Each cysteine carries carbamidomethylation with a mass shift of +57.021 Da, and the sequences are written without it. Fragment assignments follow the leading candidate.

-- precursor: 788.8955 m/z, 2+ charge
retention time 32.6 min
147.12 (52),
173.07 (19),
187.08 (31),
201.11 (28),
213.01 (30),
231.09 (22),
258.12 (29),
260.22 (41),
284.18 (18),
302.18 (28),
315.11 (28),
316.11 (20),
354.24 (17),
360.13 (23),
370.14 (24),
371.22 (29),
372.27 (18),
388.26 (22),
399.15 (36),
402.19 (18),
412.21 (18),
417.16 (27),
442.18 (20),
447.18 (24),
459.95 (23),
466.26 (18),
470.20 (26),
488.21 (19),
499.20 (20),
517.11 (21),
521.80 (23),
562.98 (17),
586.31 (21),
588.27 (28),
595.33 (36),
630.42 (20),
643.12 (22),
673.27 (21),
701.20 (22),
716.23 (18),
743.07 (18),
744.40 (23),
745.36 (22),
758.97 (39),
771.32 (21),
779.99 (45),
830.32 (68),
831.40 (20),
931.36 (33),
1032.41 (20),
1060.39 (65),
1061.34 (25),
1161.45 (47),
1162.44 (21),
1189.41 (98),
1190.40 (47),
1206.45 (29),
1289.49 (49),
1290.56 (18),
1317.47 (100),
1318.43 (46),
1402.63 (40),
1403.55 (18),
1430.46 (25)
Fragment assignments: y(1) +K 147.12, y(2) +I 260.22, y(3) +Q 388.26, y(4) +E 517.11, y(11) 1402.63, b(5) 588.27, b(6) +I 701.20, b(7) +E 830.32, b(8) +T 931.36, b(8)^2 466.26, b(9) +E 1060.39, b(10) +E 1189.41, b(10)^2 595.33, b(11) +Q 1317.47, b(12) +I 1430.46, y(3)-H2O 370.14, y(3)-NH3 371.22, y(4)-H2O 499.20, b(4)-H2O 442.18, a(6) 673.27, a(9) 1032.41, precursor-H2O^2 779.99, b(7) iso1 831.40, b(9) iso1 1061.34, b(10) iso1 1190.40, b(11) iso1 1318.43, y(11) iso1 1403.55
Best match: SSREQIETEEQIK
Match confidence: secure
Could also be: none found
Mods: none
Precursor mass error: +1.5 ppm
Protein match: Tryptophan-rich protein (PBANKA_0623300, A0A509AJW4)
Residues: 113-125

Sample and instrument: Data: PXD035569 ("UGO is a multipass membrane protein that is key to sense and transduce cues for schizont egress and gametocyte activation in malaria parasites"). Origin (species): Plasmodium berghei ANKA. Recorded for this sample: strain: ANKA; material: purified gametocytes; extract: co-immunoprecipitation, on-bead trypsin digest. Protease for the digest: trypsin. Instrument of acquisition: Orbitrap Fusion Lumos. Fragment tolerance: 0.5 m/z.